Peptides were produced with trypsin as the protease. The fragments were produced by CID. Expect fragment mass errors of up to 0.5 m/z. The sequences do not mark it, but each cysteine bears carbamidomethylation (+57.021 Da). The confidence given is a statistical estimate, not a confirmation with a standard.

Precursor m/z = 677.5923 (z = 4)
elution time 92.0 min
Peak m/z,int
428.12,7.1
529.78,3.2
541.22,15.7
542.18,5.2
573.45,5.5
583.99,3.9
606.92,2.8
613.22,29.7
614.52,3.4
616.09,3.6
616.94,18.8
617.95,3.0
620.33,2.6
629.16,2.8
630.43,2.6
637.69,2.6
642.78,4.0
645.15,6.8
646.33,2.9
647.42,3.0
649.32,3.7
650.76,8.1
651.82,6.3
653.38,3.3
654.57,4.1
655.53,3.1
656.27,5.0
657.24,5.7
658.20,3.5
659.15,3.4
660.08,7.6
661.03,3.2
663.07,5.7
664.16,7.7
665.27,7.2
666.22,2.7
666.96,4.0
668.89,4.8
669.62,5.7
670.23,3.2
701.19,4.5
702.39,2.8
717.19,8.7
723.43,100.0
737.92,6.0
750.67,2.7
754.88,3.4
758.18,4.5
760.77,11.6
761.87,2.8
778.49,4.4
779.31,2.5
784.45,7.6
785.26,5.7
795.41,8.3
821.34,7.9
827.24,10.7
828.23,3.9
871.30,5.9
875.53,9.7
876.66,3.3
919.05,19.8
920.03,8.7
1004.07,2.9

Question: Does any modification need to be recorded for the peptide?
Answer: No, there is none to report.

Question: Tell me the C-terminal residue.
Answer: R = arginine.

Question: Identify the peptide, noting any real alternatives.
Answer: DLQAICGLSCDELSSMVLELKGLR
Conf.: 99%

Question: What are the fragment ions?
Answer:
428.12  b4
541.22  b5
542.18  b5 13C
613.22  y16+++
616.94  y11++
650.76  y17+++
701.19  b6
723.43  y19+++
760.77  y20+++
795.41  y14++
827.24  y22+++
871.30  b8
875.53  y15++
919.05  y16++